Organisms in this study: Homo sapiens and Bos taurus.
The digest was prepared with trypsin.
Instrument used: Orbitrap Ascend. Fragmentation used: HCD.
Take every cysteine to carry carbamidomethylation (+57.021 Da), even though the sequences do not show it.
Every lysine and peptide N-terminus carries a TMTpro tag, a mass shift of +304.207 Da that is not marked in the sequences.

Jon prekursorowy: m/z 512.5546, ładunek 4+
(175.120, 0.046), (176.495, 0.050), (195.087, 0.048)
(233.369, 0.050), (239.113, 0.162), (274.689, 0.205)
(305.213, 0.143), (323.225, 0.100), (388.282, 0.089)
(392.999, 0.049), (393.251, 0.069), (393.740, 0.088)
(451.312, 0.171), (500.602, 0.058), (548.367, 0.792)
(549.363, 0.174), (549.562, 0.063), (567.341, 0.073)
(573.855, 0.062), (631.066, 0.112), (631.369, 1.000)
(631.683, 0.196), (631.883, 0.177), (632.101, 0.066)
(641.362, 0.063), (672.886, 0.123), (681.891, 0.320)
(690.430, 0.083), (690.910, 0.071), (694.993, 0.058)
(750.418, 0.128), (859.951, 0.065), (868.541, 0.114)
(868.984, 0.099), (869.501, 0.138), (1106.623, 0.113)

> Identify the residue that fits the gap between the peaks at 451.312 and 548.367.
The step is 97.055; proline (P) has residue mass 97.053 and matches it.

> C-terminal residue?
K (lysine).

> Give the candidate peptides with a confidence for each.
1. VYFKDTHPK - near certain, 99%

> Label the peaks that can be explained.
y1 451.312; y2 548.367; y2^2+ 274.689; y4^2+ 393.740; b2 567.341; b4^2+ 573.855; b5^2+ 631.369; b6^2+ 681.891; b7^2+ 750.418; b6-H2O^2+ 672.886; internal TH 239.113; cleaved tag 305.213

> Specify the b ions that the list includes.
b2, b4, b5, b6 and b7.

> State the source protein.
NADH-cytochrome b5 reductase 3 (CYB5R3, P00387, Homo sapiens), residues 112 to 120 (shared; other genes: 1).

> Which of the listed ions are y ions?
y1, y2 and y4.

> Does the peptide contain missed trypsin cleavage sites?
The peptide has 1, after K4.